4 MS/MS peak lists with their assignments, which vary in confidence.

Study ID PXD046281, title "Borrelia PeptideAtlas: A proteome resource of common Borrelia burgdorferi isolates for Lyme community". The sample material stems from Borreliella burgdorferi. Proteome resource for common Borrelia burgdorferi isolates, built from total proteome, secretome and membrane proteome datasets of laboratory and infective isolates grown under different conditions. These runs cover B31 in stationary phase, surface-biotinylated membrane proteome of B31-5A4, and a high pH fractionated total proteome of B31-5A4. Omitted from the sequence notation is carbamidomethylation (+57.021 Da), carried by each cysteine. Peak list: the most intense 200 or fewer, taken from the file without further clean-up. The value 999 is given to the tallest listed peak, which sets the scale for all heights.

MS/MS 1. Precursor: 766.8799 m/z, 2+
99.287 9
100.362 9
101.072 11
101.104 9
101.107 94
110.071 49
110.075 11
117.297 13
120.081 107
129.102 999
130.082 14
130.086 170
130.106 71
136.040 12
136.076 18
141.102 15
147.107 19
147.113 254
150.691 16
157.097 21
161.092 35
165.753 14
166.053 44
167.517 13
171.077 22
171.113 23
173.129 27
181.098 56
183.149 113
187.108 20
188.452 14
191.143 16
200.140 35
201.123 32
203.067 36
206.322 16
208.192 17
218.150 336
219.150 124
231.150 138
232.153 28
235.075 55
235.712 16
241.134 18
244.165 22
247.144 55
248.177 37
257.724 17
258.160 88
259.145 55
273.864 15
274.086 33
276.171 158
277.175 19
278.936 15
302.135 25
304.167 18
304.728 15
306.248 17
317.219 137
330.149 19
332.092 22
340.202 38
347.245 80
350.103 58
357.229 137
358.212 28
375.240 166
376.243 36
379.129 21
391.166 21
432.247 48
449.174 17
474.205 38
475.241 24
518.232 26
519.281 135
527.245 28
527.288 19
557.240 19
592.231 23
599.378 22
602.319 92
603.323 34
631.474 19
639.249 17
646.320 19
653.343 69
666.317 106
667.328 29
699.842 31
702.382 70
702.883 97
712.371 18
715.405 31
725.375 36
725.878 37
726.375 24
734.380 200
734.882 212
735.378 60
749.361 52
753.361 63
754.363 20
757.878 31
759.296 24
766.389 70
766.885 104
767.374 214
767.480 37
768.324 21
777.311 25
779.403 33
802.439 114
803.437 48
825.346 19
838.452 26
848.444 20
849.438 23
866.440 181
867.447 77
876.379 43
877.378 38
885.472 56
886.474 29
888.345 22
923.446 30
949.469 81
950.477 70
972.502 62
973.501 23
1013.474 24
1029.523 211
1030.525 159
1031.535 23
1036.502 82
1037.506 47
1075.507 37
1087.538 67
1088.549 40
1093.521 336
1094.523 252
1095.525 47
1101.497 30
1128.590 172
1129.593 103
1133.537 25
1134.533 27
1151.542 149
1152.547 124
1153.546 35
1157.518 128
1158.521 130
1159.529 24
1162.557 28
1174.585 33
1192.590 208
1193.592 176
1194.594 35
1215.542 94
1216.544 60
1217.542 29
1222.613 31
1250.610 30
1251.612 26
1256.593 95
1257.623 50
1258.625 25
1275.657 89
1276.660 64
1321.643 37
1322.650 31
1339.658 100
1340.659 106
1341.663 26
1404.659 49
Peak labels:
147.113  y(1)
218.150  y(2)
317.219  y(3)
779.403  y(7)
1157.518  y(11)
1256.593  y(12)
276.171  b(2)
375.240  b(3)
753.361  b(7)
866.440  b(8)
1013.474  b(9)
1215.542  b(11)
129.102  y(1)-H2O
130.086  y(1)-NH3
200.140  y(2)-H2O
201.123  y(2)-NH3
602.319  y(6)-CH4SO
715.405  y(7)-CH4SO
802.439  y(8)-CH4SO
949.469  y(9)-CH4SO
1036.502  y(10)-CH4SO
1093.521  y(11)-CH4SO
1192.590  y(12)-CH4SO
1339.658  y(13)-CH4SO
258.160  b(2)-H2O
259.145  b(2)-NH3
357.229  b(3)-H2O
358.212  b(3)-NH3
1151.542  b(11)-CH4SO
1250.610  b(12)-CH4SO
1321.643  b(13)-CH4SO
101.107  a(1)
248.177  a(2)
347.245  a(3)
725.375  a(7)
838.452  a(8)
734.380  precursor-CH4SO^2+
766.389  precursor^2+
302.135  internal SDV
304.167  internal FVG
332.092  internal M[+15.9949]SD-H2O
350.103  internal M[+15.9949]SD
379.129  internal GSM[+15.9949]S
391.166  internal VGSM[+15.9949]
449.174  internal M[+15.9949]SDV
120.081  F immonium
130.106  y(1)-H2O 13C
219.150  y(2) 13C
277.175  b(2) 13C
376.243  b(3) 13C
603.323  y(6)-CH4SO 13C
726.375  a(7) 13C
734.882  precursor-CH4SO^2+ 13C
735.378  precursor-CH4SO^2+ 13C2
754.363  b(7) 13C
766.885  precursor^2+ 13C
803.437  y(8)-CH4SO 13C
867.447  b(8) 13C
950.477  y(9)-CH4SO 13C
1037.506  y(10)-CH4SO 13C
1094.523  y(11)-CH4SO 13C
1095.525  y(11)-CH4SO 13C2
1152.547  b(11)-CH4SO 13C
1153.546  b(11)-CH4SO 13C2
1158.521  y(11) 13C
1159.529  y(11) 13C2
1193.592  y(12)-CH4SO 13C
1194.594  y(12)-CH4SO 13C2
1216.544  b(11) 13C
1217.542  b(11) 13C2
1251.612  b(12)-CH4SO 13C
1322.650  b(13)-CH4SO 13C
1340.659  y(13)-CH4SO 13C
1341.663  y(13)-CH4SO 13C2
Peptide call: KFVGSM[+15.9949]SLM[+15.9949]SDVAK with an M+1 precursor
Posterior probability: 0.99
Lower-ranked matches: none

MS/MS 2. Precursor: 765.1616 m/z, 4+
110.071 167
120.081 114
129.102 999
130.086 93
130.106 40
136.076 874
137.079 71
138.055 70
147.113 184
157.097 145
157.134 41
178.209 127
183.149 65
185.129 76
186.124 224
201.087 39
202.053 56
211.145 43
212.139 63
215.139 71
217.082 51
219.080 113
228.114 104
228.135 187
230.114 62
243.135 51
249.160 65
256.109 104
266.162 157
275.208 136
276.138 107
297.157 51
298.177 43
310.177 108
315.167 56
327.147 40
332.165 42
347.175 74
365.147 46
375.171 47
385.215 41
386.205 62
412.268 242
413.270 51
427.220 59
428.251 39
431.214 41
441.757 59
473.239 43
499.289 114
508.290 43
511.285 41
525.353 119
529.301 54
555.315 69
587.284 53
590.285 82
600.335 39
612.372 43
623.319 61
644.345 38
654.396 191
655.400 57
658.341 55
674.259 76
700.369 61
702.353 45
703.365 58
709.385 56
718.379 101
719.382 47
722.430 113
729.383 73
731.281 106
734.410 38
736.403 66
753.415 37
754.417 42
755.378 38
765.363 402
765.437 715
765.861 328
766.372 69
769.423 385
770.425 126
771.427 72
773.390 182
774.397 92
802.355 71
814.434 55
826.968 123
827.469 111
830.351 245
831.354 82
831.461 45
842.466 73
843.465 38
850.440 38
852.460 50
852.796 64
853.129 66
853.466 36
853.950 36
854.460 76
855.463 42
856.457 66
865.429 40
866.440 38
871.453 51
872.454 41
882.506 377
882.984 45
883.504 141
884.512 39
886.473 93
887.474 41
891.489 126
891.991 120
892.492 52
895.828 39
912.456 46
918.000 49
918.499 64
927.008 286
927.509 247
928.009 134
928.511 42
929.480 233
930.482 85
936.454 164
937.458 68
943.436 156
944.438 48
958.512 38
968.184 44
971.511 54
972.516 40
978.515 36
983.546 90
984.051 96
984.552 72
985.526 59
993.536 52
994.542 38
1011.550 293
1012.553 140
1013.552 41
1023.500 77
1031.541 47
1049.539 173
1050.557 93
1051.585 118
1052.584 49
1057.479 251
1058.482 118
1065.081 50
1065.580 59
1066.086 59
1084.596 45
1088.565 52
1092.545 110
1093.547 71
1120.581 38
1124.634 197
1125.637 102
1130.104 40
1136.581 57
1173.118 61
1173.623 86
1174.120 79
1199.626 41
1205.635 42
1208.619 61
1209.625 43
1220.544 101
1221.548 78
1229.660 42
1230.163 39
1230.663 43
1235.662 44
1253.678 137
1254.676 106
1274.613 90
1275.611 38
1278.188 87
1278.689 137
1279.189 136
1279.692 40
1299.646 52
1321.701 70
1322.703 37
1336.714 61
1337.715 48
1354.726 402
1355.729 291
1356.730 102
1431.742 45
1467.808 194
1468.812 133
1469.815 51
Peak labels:
147.113  y(1)
275.208  y(2)
412.268  y(3)
525.353  y(4)
654.396  y(5)
769.423  y(6)
385.215  y(6)^2+
882.506  y(7)
441.757  y(7)^2+
1011.550  y(8)
1124.634  y(9)
1253.678  y(10)
1354.726  y(11)
1467.808  y(12)
734.410  y(12)^2+
826.968  y(14)^2+
891.489  y(15)^2+
927.008  y(16)^2+
983.546  y(17)^2+
1065.081  y(18)^2+
1173.118  y(20)^2+
1229.660  y(21)^2+
1278.188  y(22)^2+
852.460  y(22)^3+
129.102  y(1)-H2O
130.086  y(1)-NH3
993.536  y(8)-H2O
1235.662  y(10)-H2O
1336.714  y(11)-H2O
918.000  y(16)-H2O^2+
918.499  y(16)-NH3^2+
310.177  b(3)-CH4SO
157.134  internal LA-CO
183.149  internal PL-CO
185.129  internal LA
186.124  internal GK
201.087  internal AE
211.145  internal PL
215.139  internal IT
217.082  internal SE
219.080  internal AM[+15.9949]
243.135  internal EL
266.162  internal HK
276.138  internal M[+15.9949]K
297.157  internal EGK-H2O
298.177  internal PLS
315.167  internal EGK
347.175  internal AM[+15.9949]K
386.205  internal AEGK
427.220  internal PLSE
428.251  internal EGKI
508.290  internal EIHK
590.285  internal PLSEY
703.365  internal PLSEYL
110.071  H immonium
136.076  Y immonium
130.106  y(1)-H2O 13C
137.079  Y immonium 13C
413.270  y(3) 13C
655.400  y(5) 13C
770.425  y(6) 13C
771.427  y(6) 13C2
827.469  y(14)^2+ 13C
852.796  y(22)^3+ 13C
853.129  y(22)^3+ 13C2
853.466  y(22)^3+ 13C3
883.504  y(7) 13C
884.512  y(7) 13C2
891.991  y(15)^2+ 13C
892.492  y(15)^2+ 13C2
927.509  y(16)^2+ 13C
928.009  y(16)^2+ 13C2
928.511  y(16)^2+ 13C3
984.051  y(17)^2+ 13C
984.552  y(17)^2+ 13C2
994.542  y(8)-H2O 13C
1012.553  y(8) 13C
1013.552  y(8) 13C2
1065.580  y(18)^2+ 13C
1066.086  y(18)^2+ 13C2
1125.637  y(9) 13C
1173.623  y(20)^2+ 13C
1174.120  y(20)^2+ 13C2
1230.163  y(21)^2+ 13C
1230.663  y(21)^2+ 13C2
1254.676  y(10) 13C
1278.689  y(22)^2+ 13C
1279.189  y(22)^2+ 13C2
1279.692  y(22)^2+ 13C3
1337.715  y(11)-H2O 13C
1355.729  y(11) 13C
1356.730  y(11) 13C2
1468.812  y(12) 13C
1469.815  y(12) 13C2
Peptide call: [+42.0106]-IAM[+15.9949]KPLSEYLAEGKITELELDEIHKK with an M+1 precursor
Posterior probability: 0.99
Lower-ranked matches: none

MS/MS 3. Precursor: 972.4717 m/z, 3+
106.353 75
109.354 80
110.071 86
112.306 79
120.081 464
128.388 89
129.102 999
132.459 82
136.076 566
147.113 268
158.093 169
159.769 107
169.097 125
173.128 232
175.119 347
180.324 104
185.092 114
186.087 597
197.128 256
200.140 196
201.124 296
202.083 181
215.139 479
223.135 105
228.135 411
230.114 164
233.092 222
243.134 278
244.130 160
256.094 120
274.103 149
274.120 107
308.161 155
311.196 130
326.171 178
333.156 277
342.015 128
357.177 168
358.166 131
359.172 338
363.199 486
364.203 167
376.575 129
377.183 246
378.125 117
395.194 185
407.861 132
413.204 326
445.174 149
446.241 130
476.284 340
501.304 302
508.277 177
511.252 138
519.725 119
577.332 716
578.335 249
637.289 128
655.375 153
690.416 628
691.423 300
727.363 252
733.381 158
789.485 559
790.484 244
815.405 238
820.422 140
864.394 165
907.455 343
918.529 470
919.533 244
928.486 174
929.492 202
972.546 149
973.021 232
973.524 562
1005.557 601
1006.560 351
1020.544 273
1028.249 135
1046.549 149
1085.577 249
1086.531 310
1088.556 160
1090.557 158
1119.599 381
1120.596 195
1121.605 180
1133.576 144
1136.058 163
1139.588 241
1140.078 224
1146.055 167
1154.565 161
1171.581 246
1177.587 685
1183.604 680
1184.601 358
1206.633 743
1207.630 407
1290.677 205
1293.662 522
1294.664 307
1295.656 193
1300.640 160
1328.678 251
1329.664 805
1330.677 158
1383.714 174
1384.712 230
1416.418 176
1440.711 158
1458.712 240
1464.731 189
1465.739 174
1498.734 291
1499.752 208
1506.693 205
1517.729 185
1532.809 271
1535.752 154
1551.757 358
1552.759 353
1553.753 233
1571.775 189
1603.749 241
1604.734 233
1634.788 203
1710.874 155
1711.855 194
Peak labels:
175.119  y(1)
363.199  y(3)
476.284  y(4)
577.332  y(5)
690.416  y(6)
789.485  y(7)
918.529  y(8)
1005.557  y(9)
1119.599  y(10)
1206.633  y(11)
1293.662  y(12)
1464.731  y(14)
1551.757  y(15)
243.134  b(2)
158.093  y(1)-NH3
1634.788  y(16)-CH4SO
326.171  b(3)-H2O
413.204  b(4)-H2O
727.363  b(7)-H2O
1300.640  b(12)-CH4SO
215.139  a(2)
120.081  F immonium
364.203  y(3) 13C
578.335  y(5) 13C
691.423  y(6) 13C
790.484  y(7) 13C
919.533  y(8) 13C
1006.560  y(9) 13C
1120.596  y(10) 13C
1121.605  y(10) 13C2
1207.630  y(11) 13C
1294.664  y(12) 13C
1295.656  y(12) 13C2
1465.739  y(14) 13C
1552.759  y(15) 13C
1553.753  y(15) 13C2
Peptide call: ELTSLNSPFN[+0.9840]LM[+15.9949]SGNSSNSEVLTLSTR
Posterior probability: 0.60
Lower-ranked matches: ELTSLNSPFNLM[+15.9949]SGNSSNSEVLTLSTR with an M+1 precursor, probability 0.25; ELTSLN[+0.9840]SPFNLM[+15.9949]SGNSSNSEVLTLSTR, probability 0.10

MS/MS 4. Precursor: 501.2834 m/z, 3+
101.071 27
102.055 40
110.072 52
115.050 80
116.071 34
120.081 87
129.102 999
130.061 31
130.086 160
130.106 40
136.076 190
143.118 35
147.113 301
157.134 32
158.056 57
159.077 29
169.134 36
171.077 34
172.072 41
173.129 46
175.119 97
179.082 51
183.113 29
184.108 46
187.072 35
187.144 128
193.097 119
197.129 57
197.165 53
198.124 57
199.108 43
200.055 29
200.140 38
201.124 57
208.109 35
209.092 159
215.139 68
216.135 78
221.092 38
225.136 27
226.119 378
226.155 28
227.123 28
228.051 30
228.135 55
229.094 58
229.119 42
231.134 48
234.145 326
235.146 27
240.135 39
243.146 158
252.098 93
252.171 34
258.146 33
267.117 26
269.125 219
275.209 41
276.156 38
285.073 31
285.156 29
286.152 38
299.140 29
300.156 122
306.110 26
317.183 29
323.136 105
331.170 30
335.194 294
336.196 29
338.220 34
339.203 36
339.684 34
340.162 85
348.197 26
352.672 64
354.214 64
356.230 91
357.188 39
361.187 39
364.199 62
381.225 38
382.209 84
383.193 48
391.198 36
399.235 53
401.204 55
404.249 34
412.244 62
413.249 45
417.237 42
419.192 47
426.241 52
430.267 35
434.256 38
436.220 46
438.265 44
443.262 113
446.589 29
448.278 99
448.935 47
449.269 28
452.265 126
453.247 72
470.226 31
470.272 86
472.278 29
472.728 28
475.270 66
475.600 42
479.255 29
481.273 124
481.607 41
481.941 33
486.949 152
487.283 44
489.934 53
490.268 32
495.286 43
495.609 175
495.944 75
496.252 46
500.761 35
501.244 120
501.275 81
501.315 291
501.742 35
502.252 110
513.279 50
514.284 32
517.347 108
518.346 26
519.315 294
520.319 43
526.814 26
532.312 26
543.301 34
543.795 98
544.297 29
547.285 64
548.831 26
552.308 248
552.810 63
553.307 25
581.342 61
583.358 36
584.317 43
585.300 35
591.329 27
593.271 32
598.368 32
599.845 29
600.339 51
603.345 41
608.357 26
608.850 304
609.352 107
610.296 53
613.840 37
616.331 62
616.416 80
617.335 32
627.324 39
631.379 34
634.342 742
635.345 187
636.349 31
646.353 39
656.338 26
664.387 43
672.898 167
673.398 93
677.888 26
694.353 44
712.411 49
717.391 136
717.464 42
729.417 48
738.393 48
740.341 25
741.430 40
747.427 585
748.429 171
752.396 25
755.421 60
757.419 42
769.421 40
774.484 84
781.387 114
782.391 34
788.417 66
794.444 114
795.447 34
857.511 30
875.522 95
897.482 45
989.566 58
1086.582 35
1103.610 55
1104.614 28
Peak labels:
147.113  y(1)
234.145  y(2)
335.194  y(3)
448.278  y(4)
519.315  y(5)
634.342  y(6)
747.427  y(7)
875.522  y(8)
438.265  y(8)^2+
989.566  y(9)
495.286  y(9)^2+
1103.610  y(10)
552.308  y(10)^2+
608.850  y(11)^2+
672.898  y(12)^2+
448.935  y(12)^3+
129.102  y(1)-H2O
130.086  y(1)-NH3
216.135  y(2)-H2O
317.183  y(3)-H2O
430.267  y(4)-H2O
616.331  y(6)-H2O
729.417  y(7)-H2O
857.511  y(8)-H2O
1086.582  y(10)-NH3
543.301  y(10)-H2O^2+
543.795  y(10)-NH3^2+
599.845  y(11)-H2O^2+
600.339  y(11)-NH3^2+
664.387  y(12)-NH3^2+
426.241  b(7)-NH3^2+
258.146  a(2)
495.609  precursor-NH3^3+
501.275  precursor^3+
159.077  internal DA-CO
187.072  internal DA
187.144  internal LT-CO
197.129  internal LT-H2O
200.140  internal IN-CO
201.124  internal LD-CO
215.139  internal LT
228.135  internal IN
229.094  internal NN
229.119  internal LD
243.146  internal NK
300.156  internal LDA
356.230  internal KIN
357.188  internal NNK
401.204  internal DALT
470.272  internal KINN
130.106  y(1)-H2O 13C
235.146  y(2) 13C
336.196  y(3) 13C
449.269  y(12)^3+ 13C
495.944  precursor-NH3^3+ 13C
520.319  y(5) 13C
544.297  y(10)-NH3^2+ 13C
552.810  y(10)^2+ 13C
553.307  y(10)^2+ 13C2
609.352  y(11)^2+ 13C
617.335  y(6)-H2O 13C
635.345  y(6) 13C
636.349  y(6) 13C2
673.398  y(12)^2+ 13C
748.429  y(7) 13C
1104.614  y(10) 13C
Peptide call: [+42.0106]-N[+0.9840]KINNKLDALTSK
Posterior probability: 0.85
Lower-ranked matches: anything else, probability 0.15